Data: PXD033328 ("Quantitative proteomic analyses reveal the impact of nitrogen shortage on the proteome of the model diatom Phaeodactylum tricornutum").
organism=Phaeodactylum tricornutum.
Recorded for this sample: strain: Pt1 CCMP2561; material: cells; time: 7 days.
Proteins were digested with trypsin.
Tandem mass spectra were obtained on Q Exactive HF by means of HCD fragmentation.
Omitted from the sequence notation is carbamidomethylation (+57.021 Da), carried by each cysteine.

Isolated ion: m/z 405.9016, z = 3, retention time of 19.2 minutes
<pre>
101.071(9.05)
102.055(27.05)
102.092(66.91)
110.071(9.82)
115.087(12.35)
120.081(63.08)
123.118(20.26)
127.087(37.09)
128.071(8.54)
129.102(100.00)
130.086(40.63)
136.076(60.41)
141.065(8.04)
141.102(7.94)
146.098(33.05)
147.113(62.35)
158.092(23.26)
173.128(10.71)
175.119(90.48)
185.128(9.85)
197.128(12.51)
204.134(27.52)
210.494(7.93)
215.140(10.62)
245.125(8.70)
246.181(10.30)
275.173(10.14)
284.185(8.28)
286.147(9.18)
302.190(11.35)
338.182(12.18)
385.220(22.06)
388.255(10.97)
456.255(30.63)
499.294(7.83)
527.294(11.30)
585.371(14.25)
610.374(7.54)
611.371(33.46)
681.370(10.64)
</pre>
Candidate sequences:
  ALQVSSIELAGK	confident, 99%
Modified residues: none | Theoretical neutral mass: 1214.6871 Da | Protein: transketolase (PHATRDRAFT_29260, B7G5R3) | Location: 527-538 | Taxon: Phaeodactylum tricornutum | Residues the ladder does not order: A1-L2, Q3-S5, S6-E8
Labelled peaks:
<pre>
101.071(9.05) [immonium Q]
102.055(27.05) [immonium E]
102.092(66.91) [n/a]
110.071(9.82) [n/a]
115.087(12.35) [n/a]
120.081(63.08) [n/a]
123.118(20.26) [n/a]
127.087(37.09) [n/a]
128.071(8.54) [n/a]
129.102(100.00) [y1-H2O]
130.086(40.63) [y1-NH3]
136.076(60.41) [n/a]
141.065(8.04) [n/a]
141.102(7.94) [n/a]
146.098(33.05) [n/a]
147.113(62.35) [y1]
158.092(23.26) [n/a]
173.128(10.71) [n/a]
175.119(90.48) [n/a]
185.128(9.85) [b2]
197.128(12.51) [n/a]
204.134(27.52) [y2]
210.494(7.93) [n/a]
215.140(10.62) [n/a]
245.125(8.70) [n/a]
246.181(10.30) [n/a]
275.173(10.14) [y3]
284.185(8.28) [n/a]
286.147(9.18) [n/a]
302.190(11.35) [n/a]
338.182(12.18) [n/a]
385.220(22.06) [n/a]
388.255(10.97) [y4]
456.255(30.63) [n/a]
499.294(7.83) [b5]
527.294(11.30) [n/a]
585.371(14.25) [n/a]
610.374(7.54) [n/a]
611.371(33.46) [n/a]
681.370(10.64) [n/a]
</pre>